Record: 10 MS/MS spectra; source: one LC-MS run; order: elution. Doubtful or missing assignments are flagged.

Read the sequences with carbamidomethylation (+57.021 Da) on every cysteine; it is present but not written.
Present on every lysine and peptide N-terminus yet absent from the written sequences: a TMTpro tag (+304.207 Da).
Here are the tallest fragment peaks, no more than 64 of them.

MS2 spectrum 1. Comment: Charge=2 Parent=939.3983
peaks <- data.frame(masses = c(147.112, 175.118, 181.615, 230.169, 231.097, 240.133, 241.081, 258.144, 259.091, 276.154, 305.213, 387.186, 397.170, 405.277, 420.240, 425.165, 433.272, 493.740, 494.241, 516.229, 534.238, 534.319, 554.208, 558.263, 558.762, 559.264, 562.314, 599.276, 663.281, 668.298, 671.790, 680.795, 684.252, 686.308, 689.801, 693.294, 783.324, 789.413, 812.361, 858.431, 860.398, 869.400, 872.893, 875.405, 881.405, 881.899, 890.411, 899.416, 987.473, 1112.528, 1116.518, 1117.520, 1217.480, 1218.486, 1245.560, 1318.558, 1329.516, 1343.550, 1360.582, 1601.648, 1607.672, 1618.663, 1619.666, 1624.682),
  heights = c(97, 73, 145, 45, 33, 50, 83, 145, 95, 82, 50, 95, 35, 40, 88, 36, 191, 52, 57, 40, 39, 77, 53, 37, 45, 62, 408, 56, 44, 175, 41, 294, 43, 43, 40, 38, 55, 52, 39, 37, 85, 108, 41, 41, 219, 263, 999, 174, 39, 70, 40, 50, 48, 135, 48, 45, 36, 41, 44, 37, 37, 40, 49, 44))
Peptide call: DGYGGSRDS(ph)YSSSR
ID confidence: 25%
Alternative assignments: none found
Fragment matches: 175.12 y1; 599.28 y5; 420.24 b1; 1112.53 b8; 668.30 y6-H3PO4; 783.32 y7-H3PO4; 554.21 y9-NH3 2+; 1360.58 y13-H3PO4; 680.80 y13-H3PO4 2+; 890.41 p-H3PO4 2+; 425.17 int YSSS; 305.21 cleaved tag

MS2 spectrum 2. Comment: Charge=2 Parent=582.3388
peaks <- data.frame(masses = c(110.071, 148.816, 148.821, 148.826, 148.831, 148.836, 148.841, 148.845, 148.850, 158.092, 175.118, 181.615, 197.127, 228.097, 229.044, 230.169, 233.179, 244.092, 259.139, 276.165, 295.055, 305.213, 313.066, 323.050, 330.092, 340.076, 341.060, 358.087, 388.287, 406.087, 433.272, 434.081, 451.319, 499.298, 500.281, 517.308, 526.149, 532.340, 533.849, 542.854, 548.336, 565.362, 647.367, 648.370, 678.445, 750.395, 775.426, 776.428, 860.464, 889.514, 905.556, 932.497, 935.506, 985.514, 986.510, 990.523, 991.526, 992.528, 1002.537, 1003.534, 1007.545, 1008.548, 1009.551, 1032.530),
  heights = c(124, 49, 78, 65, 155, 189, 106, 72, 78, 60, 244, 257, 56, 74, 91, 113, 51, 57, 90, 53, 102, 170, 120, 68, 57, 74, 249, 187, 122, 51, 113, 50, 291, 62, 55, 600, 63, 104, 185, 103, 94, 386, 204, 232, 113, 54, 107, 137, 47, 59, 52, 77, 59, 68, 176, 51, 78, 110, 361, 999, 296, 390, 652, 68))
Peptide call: GAVDQLTR
ID confidence: 85%
Alternative assignments: none found
Share of listed intensity explained: 19%; Bonds covered: 6 of 7; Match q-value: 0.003; Stretches of unproven order: G1-A2
Fragment matches: 175.12 y1; 276.17 y2; 517.31 y4; 433.27 b2; 532.34 b3; 647.37 b4; 775.43 b5; 158.09 y1-NH3; 259.14 y2-NH3; 499.30 y4-H2O; 500.28 y4-NH3; 305.21 cleaved tag

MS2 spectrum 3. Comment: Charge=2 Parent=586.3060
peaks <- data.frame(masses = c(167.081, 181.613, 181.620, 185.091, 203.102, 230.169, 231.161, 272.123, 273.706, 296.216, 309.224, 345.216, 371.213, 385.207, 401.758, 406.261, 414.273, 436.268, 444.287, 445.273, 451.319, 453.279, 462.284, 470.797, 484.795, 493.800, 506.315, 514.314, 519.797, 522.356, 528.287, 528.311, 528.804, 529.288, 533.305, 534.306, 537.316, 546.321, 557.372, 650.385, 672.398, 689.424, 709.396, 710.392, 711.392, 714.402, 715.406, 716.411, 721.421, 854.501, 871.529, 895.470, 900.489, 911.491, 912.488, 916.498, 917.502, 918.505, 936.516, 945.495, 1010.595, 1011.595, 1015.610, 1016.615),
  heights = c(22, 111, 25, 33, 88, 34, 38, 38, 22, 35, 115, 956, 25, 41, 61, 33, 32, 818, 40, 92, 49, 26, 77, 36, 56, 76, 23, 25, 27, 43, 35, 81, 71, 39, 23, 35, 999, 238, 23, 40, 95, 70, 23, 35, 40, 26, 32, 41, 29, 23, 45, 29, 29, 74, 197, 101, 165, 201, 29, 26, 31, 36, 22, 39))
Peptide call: unassigned

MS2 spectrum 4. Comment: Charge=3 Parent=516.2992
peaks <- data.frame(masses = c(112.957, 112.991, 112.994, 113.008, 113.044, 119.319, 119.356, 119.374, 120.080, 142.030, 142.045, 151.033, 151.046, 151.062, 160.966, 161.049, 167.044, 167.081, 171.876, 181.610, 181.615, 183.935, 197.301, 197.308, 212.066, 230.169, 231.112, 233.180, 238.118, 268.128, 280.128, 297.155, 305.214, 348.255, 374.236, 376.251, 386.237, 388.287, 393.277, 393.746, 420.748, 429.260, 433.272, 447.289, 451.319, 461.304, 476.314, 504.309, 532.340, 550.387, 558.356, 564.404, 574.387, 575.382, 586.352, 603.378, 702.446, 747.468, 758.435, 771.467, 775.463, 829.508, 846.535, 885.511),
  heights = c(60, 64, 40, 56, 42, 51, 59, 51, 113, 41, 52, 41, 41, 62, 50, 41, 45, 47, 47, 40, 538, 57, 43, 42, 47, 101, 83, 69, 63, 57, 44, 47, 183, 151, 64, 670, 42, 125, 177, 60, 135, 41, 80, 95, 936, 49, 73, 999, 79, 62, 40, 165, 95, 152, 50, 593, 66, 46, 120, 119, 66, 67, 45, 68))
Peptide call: AQVVS(ph)NLK
ID confidence: 98%
Alternative assignments: none found
Share of listed intensity explained: 55%; Bonds covered: 6 of 7; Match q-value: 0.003; Stretches of unproven order: S5-N6
Fragment matches: 451.32 y1; 564.40 y2; 376.25 b1; 504.31 b2; 603.38 b3; 702.45 b4; 747.47 y4-H3PO4; 374.24 y4-H3PO4 2+; 846.54 y5-H3PO4; 586.35 b3-NH3; 771.47 b5-H3PO4; 885.51 b6-H3PO4; 348.26 a1; 476.31 a2; 575.38 a3; 305.21 cleaved tag

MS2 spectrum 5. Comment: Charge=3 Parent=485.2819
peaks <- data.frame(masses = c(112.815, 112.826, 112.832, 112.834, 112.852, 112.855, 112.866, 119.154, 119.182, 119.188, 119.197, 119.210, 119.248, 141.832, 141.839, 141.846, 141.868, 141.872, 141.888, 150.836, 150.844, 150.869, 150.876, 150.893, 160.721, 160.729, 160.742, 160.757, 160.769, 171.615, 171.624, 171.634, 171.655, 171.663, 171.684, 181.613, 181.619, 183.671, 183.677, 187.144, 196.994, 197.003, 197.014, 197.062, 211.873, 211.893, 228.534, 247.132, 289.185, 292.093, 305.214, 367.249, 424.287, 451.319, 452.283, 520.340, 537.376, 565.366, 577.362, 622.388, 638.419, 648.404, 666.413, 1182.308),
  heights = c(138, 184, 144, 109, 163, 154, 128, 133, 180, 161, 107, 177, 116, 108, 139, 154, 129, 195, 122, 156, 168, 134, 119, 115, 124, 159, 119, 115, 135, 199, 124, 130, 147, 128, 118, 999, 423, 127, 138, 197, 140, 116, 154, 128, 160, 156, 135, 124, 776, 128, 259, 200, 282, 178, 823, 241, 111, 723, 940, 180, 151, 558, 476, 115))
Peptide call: FLTLGS(ph)K
ID confidence: 95%
Alternative assignments: none found
Share of listed intensity explained: 39%; Bonds covered: 4 of 6; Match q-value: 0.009; Stretches of unproven order: L4-S6
Fragment matches: 451.32 y1; 452.28 b1; 565.37 b2; 666.41 b3; 520.34 y2-H3PO4; 577.36 y3-H3PO4; 289.19 y3-H3PO4 2+; 648.40 b3-H2O; 424.29 a1; 537.38 a2; 638.42 a3; 305.21 cleaved tag

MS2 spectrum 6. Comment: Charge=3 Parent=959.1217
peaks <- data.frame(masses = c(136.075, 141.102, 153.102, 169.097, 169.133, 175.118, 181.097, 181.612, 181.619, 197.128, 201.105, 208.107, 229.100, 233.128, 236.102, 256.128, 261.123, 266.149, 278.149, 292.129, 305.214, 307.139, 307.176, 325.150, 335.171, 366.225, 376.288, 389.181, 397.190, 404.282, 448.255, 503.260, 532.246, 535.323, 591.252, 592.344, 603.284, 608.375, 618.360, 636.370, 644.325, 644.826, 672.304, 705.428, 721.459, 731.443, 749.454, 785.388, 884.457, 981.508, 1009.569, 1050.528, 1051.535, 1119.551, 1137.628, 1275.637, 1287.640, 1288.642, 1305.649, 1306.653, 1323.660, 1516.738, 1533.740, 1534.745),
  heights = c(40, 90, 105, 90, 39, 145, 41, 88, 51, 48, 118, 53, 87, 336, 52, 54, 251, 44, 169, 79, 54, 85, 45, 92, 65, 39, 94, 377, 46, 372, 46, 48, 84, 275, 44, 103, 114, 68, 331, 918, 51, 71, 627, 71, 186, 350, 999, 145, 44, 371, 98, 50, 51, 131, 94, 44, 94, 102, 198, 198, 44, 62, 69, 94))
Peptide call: VMTIPYQPM(ox)PASS(ph)PVICAGGQDR
ID confidence: 75%
Alternative assignments: VMTIPYQPM(ox)PAS(ph)SPVICAGGQDR [10%]
Fragment matches, assuming the first: 175.12 y1; 532.25 y5; 603.28 y6; 404.28 b1; 535.32 b2; 636.37 b3; 749.45 b4; 1009.57 b6; 1137.63 b7; 618.36 b3-H2O; 731.44 b4-H2O; 376.29 a1; 608.38 a3; 721.46 a4; 141.10 int PA-CO; 169.10 int PA; 169.13 int PV-CO; 197.13 int PV; 233.13 int PY-CO; 256.13 int PAS; 261.12 int PY; 292.13 int YQ; 389.18 int PYQ; 136.08 Y immonium; 305.21 cleaved tag

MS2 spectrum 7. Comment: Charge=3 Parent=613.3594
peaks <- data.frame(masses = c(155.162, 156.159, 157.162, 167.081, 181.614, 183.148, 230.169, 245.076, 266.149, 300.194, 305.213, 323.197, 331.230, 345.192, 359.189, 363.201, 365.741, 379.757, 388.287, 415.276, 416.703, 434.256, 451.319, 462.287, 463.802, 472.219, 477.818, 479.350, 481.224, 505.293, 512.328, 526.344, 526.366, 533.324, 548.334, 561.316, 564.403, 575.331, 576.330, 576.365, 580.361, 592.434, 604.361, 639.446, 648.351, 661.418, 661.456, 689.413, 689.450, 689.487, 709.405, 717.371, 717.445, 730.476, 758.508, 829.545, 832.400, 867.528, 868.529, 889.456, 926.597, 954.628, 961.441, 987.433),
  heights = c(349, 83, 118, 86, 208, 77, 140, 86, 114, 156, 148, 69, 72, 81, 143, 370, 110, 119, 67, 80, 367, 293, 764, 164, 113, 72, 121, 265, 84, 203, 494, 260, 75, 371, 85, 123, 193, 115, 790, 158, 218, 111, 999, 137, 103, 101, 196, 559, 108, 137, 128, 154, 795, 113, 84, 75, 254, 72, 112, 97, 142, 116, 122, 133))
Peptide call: not identified

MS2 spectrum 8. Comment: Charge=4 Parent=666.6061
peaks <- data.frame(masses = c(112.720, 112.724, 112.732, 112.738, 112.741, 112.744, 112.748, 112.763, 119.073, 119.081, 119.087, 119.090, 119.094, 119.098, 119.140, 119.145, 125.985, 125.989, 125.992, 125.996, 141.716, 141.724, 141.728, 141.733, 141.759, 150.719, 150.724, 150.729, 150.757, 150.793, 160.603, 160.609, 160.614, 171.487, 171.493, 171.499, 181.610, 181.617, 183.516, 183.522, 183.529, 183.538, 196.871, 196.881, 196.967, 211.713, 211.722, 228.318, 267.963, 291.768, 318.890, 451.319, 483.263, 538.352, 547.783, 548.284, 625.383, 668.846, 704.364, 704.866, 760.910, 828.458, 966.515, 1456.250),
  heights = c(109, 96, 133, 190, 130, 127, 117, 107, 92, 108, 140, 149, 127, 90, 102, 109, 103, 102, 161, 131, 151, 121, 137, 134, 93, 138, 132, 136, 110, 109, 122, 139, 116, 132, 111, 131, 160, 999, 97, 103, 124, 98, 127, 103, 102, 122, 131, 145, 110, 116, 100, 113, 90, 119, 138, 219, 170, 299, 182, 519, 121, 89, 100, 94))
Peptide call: unknown

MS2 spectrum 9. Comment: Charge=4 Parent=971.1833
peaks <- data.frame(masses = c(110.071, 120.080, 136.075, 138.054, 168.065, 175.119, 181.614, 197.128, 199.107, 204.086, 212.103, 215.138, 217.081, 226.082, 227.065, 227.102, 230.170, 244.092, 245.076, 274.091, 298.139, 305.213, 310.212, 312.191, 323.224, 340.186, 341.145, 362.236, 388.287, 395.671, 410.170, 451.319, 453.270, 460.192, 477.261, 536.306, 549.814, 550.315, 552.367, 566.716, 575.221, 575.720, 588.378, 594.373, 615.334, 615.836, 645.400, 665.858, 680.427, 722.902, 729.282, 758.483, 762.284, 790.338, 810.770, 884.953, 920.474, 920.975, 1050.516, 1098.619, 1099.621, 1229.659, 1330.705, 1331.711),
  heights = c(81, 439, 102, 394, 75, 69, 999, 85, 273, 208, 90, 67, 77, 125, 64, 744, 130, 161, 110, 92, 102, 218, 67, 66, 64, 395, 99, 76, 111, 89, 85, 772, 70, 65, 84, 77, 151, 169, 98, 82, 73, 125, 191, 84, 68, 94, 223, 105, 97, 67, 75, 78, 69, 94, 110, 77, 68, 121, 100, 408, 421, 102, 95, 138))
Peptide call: no reliable match

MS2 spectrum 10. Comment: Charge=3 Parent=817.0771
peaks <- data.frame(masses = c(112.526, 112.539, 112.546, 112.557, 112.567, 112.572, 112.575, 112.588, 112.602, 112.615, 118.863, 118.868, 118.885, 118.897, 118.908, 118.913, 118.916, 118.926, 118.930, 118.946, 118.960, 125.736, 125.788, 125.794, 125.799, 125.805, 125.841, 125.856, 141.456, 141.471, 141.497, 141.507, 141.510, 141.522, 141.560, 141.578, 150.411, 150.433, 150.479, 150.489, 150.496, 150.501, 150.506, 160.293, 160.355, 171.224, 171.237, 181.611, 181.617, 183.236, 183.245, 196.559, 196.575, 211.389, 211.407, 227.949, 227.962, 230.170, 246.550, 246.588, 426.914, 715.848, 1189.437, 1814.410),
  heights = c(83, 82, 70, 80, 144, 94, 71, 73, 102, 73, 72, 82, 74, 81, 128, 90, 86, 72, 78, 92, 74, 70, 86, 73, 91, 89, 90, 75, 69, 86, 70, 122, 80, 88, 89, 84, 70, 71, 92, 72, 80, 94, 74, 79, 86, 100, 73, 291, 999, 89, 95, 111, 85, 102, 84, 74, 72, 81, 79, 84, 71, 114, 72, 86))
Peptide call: no reliable match

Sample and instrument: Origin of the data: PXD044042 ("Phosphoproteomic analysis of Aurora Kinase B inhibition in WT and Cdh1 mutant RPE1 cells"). Organism of origin: Homo sapiens. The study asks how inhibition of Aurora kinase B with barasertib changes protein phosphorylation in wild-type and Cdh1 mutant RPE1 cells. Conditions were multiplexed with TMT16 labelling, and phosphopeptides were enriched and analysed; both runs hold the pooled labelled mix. The sample: strain: RPE1; material: cells; tmt mix: wild type and Cdh1 mutant, barasertib and untreated. Digestion enzyme: trypsin. Spectra from Orbitrap Eclipse, fragmentation method HCD.